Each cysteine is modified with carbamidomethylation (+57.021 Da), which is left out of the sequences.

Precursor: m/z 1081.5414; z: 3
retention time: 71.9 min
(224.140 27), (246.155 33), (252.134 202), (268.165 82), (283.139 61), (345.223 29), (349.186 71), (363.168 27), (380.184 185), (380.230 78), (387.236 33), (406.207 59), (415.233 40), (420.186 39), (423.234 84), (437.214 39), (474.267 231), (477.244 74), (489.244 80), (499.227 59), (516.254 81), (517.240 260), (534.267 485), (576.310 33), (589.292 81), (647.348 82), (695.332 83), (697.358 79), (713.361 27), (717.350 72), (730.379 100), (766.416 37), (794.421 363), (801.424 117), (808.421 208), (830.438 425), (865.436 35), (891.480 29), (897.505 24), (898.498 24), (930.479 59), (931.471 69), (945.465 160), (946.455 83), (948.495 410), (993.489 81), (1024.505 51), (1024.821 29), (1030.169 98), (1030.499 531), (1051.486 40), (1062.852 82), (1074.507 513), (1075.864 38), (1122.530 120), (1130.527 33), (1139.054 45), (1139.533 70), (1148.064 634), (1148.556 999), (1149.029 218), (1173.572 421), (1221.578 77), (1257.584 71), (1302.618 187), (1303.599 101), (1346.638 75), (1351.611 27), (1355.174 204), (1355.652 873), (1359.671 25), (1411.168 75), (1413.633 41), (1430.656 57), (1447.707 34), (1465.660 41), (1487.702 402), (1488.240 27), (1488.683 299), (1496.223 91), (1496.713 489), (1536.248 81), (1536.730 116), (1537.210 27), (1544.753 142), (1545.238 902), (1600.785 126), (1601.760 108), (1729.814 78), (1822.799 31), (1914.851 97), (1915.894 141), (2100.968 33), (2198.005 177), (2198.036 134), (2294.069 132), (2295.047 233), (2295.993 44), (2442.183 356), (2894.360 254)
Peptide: GPPPGQPVAFPPGKGEELGQEVEDLQDEVAR - very high
Modifications: none
Elemental formula: C142H220N38O49
Calculated mass: 3241.5891 Da
Cleavages seen: 25 of 30
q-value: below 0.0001
Measured neutral mass: 3241.602 Da
Order taken from the database: G1-P2, P7-V8, G13-K14, G15-E16, A30-R31
Fragment ions:
* 246.16 = y2
* 345.22 = y3
* 474.27 = y4
* 589.29 = y5
* 717.35 = y6
* 830.44 = y7
* 945.47 = y8
* 1074.51 = y9
* 1173.57 = y10
* 1302.62 = y11
* 1430.66 = y12
* 1487.70 = y13
* 1600.79 = y14
* 1729.81 = y15
* 1915.89 = y17
* 2100.97 = y19
* 2198.04 = y20
* 1148.06 = y21(2+)
* 2442.18 = y22
* 1221.58 = y22(2+)
* 1355.17 = y25(2+)
* 2894.36 = y27
* 1447.71 = y27(2+)
* 1496.22 = y28(2+)
* 1544.75 = y29(2+)
* 252.13 = b3
* 349.19 = b4
* 406.21 = b5
* 534.27 = b6
* 730.38 = b8
* 801.42 = b9
* 948.50 = b10
* 1413.63 = y12-NH3
* 1139.05 = y21-H2O(2+)
* 1139.53 = y21-NH3(2+)
* 1346.64 = y25-NH3(2+)
* 1536.25 = y29-NH3(2+)
* 516.25 = b6-H2O
* 517.24 = b6-NH3
* 713.36 = b8-NH3
* 930.48 = b10-H2O
* 931.47 = b10-NH3
* 224.14 = a3
* 1075.86 = precursor-NH3(3+)
* 268.17 = internal-PVA
* 283.14 = internal-PGQ
* 380.23 = internal-PPGK
* 415.23 = internal-PVAF
* 477.24 = internal-PPPGQ
* 576.31 = internal-PPGQPV
* 1148.56 = y21(2+) isotope

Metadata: The sample was prepared from Sordaria macrospora. Conditions of this sample: strain: R19027 (wild type); genotype: wild type; genome: PRJNA391581; material: mycelium; time: 7 days; medium: BMM liquid medium; method: trypsin digestion, pH 8. Digested with trypsin.